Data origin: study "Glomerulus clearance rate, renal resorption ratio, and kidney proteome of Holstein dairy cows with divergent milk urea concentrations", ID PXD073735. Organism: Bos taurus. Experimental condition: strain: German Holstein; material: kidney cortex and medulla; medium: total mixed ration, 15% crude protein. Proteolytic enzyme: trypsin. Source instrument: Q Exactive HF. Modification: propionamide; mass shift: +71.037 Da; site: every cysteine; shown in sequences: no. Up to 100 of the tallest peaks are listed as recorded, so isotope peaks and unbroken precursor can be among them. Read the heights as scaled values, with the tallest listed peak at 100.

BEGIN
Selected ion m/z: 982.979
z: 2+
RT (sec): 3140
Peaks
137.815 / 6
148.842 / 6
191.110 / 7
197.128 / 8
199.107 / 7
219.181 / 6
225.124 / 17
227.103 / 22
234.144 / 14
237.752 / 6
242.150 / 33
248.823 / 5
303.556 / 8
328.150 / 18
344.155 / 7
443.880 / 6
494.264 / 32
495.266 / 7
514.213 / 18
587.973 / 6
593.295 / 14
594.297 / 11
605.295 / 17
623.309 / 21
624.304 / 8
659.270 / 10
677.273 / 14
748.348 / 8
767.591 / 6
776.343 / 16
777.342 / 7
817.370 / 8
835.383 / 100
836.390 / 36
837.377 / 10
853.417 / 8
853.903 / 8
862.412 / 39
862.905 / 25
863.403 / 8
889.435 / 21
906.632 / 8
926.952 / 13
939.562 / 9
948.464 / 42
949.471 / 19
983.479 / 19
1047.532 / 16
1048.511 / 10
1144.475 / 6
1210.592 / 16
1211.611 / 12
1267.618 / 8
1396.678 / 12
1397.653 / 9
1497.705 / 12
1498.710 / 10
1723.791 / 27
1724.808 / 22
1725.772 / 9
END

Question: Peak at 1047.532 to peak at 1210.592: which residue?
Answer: The spacing comes out at 163.060. That corresponds to tyrosine (Y), residue mass 163.063.

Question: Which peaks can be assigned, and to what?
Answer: 234.144 -> y2+ +SK, 494.264 -> y4+ +PY, 623.309 -> y5+ +E, 835.383 -> y7+ +PD, 948.464 -> y8+ +L, 1047.532 -> y9+ +V, 1210.592 -> y10+ +Y, 1396.678 -> y12+ +GE, 1497.705 -> y13+ +T, 1723.791 -> y15+ +PE, 862.412 -> y15++, 242.150 -> b2+ +LQ, 605.295 -> y5-H2O+, 817.370 -> y7-H2O+, 853.417 -> y15-H2O++, 853.903 -> y15-NH3++, 225.124 -> b2-NH3+, 199.107 -> int(PE-CO), 227.103 -> int(PE), 328.150 -> int(PET), 514.213 -> int(PETGE), 677.273 -> int(PETGEY), 495.266 -> y4+ isotope, 836.390 -> y7+ isotope, 949.471 -> y8+ isotope, 1498.710 -> y13+ isotope, 1724.808 -> y15+ isotope

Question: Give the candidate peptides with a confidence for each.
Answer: LQPETGEYVLPDEPYSK (99%)

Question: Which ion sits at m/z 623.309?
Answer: m/z 623.309 = y5+; the last 5 residues (EPYSK), charge 1+.

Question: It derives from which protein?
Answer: Chloride intracellular channel protein 5 (CLIC5, P35526), residues 74 to 90.

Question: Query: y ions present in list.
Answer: y2, y4, y5, y7, y8, y9, y10, y12, y13 and y15.

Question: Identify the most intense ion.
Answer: The peak at m/z 835.383 belongs to y7+, i.e. the last 7 residues (PDEPYSK), charge 1+.